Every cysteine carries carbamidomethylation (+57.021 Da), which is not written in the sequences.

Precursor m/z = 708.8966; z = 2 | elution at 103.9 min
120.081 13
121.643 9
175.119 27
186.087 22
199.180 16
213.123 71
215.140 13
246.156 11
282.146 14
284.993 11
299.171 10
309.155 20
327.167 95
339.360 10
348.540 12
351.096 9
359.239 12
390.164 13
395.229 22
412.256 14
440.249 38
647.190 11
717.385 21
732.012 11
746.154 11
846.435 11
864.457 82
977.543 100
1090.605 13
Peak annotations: 175.12: y1+; 246.16: y2+; 359.24: y3+; 717.39: y6+; 864.46: y7+; 977.54: y8+; 213.12: b2+; 327.17: b3+; 440.25: b4+; 309.16: b3-H2O+; 299.17: a3+; 412.26: a4+; 186.09: internal AN; 120.08: immonium F
Shortlist:
1. [Formyl]-LANILFTQELAR - probable
Mass error: +1.0 ppm; Share of listed intensity explained: 74%; Bond coverage: 8 of 11; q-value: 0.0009; Organism: Homo sapiens

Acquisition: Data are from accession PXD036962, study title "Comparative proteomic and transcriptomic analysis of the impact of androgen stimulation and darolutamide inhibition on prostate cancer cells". This sample is of Homo sapiens origin. Sample conditions: strain: VCaP; material: prostate cancer cell line. The digest was prepared with trypsin. Fragmentation: HCD; instrument: Q Exactive Plus.